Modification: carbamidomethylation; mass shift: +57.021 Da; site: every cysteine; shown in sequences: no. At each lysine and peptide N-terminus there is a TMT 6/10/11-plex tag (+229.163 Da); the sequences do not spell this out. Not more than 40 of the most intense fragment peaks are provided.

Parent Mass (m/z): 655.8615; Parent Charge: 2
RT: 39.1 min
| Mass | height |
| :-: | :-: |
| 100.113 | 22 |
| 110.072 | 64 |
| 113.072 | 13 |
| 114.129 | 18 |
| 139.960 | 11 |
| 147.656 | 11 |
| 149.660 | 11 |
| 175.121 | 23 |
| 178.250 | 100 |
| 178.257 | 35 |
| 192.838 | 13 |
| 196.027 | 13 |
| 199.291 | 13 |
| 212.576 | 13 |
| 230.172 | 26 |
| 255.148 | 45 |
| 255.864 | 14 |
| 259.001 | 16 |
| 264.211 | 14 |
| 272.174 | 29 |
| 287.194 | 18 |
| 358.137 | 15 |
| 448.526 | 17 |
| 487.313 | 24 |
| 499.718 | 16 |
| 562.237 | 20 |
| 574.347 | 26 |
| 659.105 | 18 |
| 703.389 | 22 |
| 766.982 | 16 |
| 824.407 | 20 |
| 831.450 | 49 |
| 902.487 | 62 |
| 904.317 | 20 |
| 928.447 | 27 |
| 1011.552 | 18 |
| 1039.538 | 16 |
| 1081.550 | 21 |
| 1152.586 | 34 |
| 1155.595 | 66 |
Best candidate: GTVSEQAHPR (confidence 99%)
Modifications: only the fixed ones | Theoretical neutral mass: 1309.6942 Da | Mass error: +10.9 ppm | Intensity explained: 43% | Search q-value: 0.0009 | Protein match: C_GCAxxG_C_C family protein (Dhaf_3143, B8G0A5) | Residues: 72-81 | Taxon: Desulfitobacterium hafniense
Ion assignments: 175.121 y1, 272.174 y2, 824.407 y7, 287.194 b1, 487.313 b3, 574.347 b4, 703.389 b5, 831.450 b6, 902.487 b7, 1039.538 b8, 255.148 y2-NH3, 1011.552 a8, 110.072 imm. H, 230.172 tag ion

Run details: Material from Desulfitobacterium hafniense DCB-2 was analysed. Experimental condition: strain: DCB-2; material: cells; extract: OFF-Gel peptide fraction; fraction: 12. Peptides were generated by digestion with trypsin. Instrument: Orbitrap Fusion Lumos, HCD.